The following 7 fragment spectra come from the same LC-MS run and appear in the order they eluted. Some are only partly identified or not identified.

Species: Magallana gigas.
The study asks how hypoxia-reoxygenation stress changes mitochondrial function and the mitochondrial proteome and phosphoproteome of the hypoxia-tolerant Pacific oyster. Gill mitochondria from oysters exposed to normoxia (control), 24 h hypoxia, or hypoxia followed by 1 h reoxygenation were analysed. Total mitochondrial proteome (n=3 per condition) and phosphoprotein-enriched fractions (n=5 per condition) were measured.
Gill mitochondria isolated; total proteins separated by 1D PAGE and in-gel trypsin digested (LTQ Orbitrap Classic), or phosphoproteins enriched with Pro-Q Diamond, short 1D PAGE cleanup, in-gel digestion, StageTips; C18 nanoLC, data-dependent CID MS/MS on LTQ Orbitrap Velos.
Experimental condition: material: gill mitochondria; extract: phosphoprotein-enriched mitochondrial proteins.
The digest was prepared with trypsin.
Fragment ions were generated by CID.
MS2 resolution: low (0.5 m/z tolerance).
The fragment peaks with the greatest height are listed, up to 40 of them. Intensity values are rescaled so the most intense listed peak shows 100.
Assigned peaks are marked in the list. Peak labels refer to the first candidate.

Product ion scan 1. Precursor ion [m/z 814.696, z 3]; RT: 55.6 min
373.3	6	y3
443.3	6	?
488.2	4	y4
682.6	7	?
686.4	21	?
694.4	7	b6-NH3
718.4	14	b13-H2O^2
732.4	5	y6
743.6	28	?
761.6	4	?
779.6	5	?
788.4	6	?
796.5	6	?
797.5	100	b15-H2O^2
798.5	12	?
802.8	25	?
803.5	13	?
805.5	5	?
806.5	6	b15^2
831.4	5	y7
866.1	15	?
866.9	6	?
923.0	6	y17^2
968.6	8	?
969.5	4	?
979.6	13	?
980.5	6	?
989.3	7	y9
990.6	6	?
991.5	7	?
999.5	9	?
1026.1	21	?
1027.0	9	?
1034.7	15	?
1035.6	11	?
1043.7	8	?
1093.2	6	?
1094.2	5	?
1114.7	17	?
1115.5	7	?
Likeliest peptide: QQVQNLSN[Deamidated]MSHNASAVEDDPEK
Certainty: 0.35
Competing matches: QQVQNLSNMSHN[Deamidated]ASAVEDDPEK - 0.20; Q[Deamidated]QVQNLSNMSHNASAVEDDPEK - 0.15; QQ[Deamidated]VQNLSNMSHNASAVEDDPEK - 0.10

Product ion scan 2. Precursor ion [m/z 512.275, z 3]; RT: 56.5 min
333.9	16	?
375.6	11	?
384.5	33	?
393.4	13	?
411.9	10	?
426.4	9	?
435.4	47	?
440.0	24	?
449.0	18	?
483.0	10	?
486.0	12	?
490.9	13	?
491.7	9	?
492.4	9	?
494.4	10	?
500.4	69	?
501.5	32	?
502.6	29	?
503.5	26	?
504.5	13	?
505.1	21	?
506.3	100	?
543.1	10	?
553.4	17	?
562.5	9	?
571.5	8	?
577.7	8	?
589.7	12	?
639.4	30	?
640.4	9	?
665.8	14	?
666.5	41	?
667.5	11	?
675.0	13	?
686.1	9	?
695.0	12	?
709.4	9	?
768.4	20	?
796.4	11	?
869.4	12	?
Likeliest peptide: unidentified

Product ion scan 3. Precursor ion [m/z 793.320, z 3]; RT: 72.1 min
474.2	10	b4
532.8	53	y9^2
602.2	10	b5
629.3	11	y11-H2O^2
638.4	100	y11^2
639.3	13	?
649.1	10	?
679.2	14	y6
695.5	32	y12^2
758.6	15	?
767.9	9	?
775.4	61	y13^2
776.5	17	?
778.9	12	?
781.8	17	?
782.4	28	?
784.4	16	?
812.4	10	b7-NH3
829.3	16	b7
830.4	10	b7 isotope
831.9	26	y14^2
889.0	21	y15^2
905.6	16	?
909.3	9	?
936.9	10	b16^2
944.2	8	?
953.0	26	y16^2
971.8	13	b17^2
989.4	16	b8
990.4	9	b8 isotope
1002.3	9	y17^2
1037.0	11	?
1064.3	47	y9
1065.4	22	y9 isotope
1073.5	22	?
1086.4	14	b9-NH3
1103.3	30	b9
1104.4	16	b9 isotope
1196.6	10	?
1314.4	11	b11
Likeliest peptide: C[Carbamidomethyl]DVVQNLC[Carbamidomethyl]NPNPC[Carbamidomethyl]QN[Deamidated]GAEC[Carbamidomethyl]K
Certainty: 0.85
PTMs: carbamidomethylation on C1, carbamidomethylation on C8, carbamidomethylation on C13, deamidation on N15 and carbamidomethylation on C19 | Formula: C92H148N30O36S4 | Share of listed intensity explained: 74% | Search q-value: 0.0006 | Species: Magallana gigas | Residues the ladder does not order: C1-V3, P10-N11, P12-Q14, N15-G16, E18-K20

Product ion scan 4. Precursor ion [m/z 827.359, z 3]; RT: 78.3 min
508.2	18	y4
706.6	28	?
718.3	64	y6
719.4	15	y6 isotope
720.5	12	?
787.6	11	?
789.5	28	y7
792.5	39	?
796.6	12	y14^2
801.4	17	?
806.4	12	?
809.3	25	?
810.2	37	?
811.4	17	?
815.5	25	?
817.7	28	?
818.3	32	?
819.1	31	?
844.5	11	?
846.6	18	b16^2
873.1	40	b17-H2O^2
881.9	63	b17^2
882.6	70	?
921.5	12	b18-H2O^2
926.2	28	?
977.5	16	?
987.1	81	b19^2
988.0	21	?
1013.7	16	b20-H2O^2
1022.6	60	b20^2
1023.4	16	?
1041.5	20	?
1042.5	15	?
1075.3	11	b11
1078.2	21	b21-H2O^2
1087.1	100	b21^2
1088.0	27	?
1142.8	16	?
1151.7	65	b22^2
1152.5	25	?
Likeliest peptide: TTN[Deamidated]GDNALTEGTEEEKAPIAEEC[Carbamidomethyl]
Certainty: 0.55
Competing matches: TTNGDN[Deamidated]ALTEGTEEEKAPIAEEC[Carbamidomethyl] - 0.10

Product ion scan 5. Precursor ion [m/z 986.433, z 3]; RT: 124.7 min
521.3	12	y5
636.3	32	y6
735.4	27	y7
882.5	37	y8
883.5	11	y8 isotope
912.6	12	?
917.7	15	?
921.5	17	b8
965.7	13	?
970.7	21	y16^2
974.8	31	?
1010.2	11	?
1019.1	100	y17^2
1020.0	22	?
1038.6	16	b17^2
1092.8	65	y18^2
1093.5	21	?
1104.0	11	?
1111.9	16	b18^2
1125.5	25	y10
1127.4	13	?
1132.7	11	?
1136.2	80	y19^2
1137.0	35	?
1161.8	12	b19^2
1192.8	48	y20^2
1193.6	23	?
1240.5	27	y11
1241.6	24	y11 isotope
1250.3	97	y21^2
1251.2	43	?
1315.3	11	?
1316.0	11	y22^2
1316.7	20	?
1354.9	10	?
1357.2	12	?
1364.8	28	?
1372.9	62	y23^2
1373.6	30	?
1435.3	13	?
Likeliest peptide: VNNMDLSFPHQC[Propionamide]FIDNEFVDSSDGR
Certainty: 0.65

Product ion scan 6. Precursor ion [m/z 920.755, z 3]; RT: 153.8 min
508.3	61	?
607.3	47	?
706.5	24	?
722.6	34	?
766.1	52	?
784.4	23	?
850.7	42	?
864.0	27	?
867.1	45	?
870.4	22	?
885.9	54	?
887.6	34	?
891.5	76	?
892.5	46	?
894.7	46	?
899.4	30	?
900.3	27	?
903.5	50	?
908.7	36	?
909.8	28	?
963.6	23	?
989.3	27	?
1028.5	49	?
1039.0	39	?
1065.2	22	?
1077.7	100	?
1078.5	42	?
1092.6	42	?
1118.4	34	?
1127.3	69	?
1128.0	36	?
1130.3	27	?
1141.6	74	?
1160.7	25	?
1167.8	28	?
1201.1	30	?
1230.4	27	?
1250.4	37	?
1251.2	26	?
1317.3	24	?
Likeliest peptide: no peptide assigned

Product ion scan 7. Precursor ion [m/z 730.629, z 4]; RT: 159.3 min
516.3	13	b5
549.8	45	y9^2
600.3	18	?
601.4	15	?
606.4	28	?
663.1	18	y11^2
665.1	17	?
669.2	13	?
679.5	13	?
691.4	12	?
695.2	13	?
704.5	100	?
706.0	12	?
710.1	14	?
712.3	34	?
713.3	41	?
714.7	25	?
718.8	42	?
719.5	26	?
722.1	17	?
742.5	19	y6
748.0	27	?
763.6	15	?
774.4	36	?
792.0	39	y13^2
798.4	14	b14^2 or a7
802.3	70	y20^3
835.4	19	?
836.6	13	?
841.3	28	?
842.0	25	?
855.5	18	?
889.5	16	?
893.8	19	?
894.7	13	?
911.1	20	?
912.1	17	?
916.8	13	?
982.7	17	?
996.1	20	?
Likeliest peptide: TAMLVYFGQQVVEEILD[Methyl]VQRPGC[Carbamidomethyl]PR
Certainty: 0.20
Competing matches: TAMLVYFGQQVVEEILDVQR[Methyl]PGC[Carbamidomethyl]PR - 0.15; TAMLVYFGQQVVEEILDVQRPGC[Carbamidomethyl]PR[Methyl] - 0.05